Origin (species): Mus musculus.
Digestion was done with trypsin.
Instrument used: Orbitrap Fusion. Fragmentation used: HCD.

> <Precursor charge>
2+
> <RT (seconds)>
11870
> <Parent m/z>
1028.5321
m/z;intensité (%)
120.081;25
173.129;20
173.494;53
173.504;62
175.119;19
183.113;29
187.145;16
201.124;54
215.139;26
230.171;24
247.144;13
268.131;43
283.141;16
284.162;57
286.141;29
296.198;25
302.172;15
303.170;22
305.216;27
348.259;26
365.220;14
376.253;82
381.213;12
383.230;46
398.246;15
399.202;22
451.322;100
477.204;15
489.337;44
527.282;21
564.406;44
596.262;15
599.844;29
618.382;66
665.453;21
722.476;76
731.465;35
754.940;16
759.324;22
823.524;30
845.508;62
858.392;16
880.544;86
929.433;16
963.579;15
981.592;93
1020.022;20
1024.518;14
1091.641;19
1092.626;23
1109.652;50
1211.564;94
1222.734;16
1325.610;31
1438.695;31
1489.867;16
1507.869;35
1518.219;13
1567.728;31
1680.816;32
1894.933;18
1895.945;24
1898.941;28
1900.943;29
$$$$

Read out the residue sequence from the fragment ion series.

For precursor m/z 1028.5321 and charge 2+: neutral mass 2055.050 Da.

y series, read from the C-terminus, beginning at water plus a proton (19.018):
y1 175.119: +156.101 = R
y(n) 596.262: +421.143 = a gap, left open
y(n) 759.324: +163.062 = Y
y(n) 858.392: +99.068 = V
y(n) 929.433: +71.041 = A
y(n) 1211.564: +282.131 = a gap, left open
y(n) 1325.610: +114.046 = N
y(n) 1438.695: +113.085 = L/I
y(n) 1567.728: +129.033 = E
y(n) 1680.816: +113.088 = L/I
From the last y ion to the intact peptide (MH+): 375.24 = A with the terminal +304.21

b series read N-terminus first; origin at a proton (1.007):
b1 376.253: +375.246 = A with the terminal +304.21
b2 489.337: +113.084 = L/I
b3 618.382: +129.045 = E
b4 731.465: +113.083 = L/I
b5 845.508: +114.043 = N

Partial sequence: [+304.2071]-ALELN[282.131 Da]AVY[421.143 Da]R. L is written for L/I.

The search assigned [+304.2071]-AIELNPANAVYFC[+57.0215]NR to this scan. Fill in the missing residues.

PAN weighs 282.133, for the gap of 282.131.
FC[+57.0215]N weighs 421.142, for the gap of 421.143.
Its calculated mass is 2055.053 Da, and the precursor gives 2055.050.

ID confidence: 99%
Fragment annotation:
immonium F: 120.081
y1: 175.119
int. NPA: 283.141
intact tag: 305.216
a1: 348.259
b1: 376.253
b2: 489.337
y4: 596.262
b3: 618.382
b4: 731.465
y5: 759.324
b5: 845.508
y6: 858.392
y7: 929.433
precursor-NH3++: 1020.022
y10: 1211.564
y11: 1325.610
y12: 1438.695
y13: 1567.728
y14: 1680.816